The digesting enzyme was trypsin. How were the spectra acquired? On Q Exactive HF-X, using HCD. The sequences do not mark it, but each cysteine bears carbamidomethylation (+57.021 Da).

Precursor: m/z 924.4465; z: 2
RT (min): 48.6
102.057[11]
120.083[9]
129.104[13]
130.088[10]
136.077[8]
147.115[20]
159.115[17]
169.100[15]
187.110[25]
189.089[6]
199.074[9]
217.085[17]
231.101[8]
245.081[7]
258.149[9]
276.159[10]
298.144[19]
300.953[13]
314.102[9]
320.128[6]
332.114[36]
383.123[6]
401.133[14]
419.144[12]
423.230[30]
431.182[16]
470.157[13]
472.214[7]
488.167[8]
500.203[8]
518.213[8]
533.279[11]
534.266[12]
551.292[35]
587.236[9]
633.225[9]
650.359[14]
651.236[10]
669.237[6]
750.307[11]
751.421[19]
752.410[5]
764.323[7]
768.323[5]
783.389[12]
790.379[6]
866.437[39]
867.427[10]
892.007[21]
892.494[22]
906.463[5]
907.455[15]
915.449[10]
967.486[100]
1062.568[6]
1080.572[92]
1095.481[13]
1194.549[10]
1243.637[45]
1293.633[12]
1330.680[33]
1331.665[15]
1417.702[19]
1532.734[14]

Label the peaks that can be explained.
- immonium E, 102.057
- immonium F, 120.083
- y_1-H2O, 129.104
- y_1-NH3, 130.088
- immonium Y, 136.077
- y_1, 147.115
- a_2, 159.115
- b_2-H2O, 169.100
- b_2, 187.110
- int(SE-CO), 189.089
- int(SE-H2O), 199.074
- int(SE), 217.085
- int(ED), 245.081
- y_2-H2O, 258.149
- y_2, 276.159
- b_3-H2O, 298.144
- int(SED-H2O), 314.102
- int(SED), 332.114
- int(SEDS), 419.144
- y_3, 423.230
- b_4, 431.182
- b_5-H2O, 500.203
- b_5, 518.213
- y_4-H2O, 533.279
- y_4-NH3, 534.266
- y_4, 551.292
- b_6-H2O, 587.236
- y_5, 650.359
- b_7-H2O, 750.307
- b_7, 768.323
- y_7, 866.437
- y_8, 967.486
- y_9-H2O, 1062.568
- y_9, 1080.572
- y_10, 1243.637
- y_11, 1330.680
- y_12, 1417.702
- y_13, 1532.734

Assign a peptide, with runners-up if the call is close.
VSEDSSYLTDTVQFEK (confidence 99%)

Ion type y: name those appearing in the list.
y1, y2, y3, y4, y5, y7, y8, y9, y10, y11, y12 and y13.

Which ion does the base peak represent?
The ion at m/z 967.486 is y_8, corresponding to the last 8 residues (TDTVQFEK), charge 1+.

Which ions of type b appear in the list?
b2, b4, b5 and b7.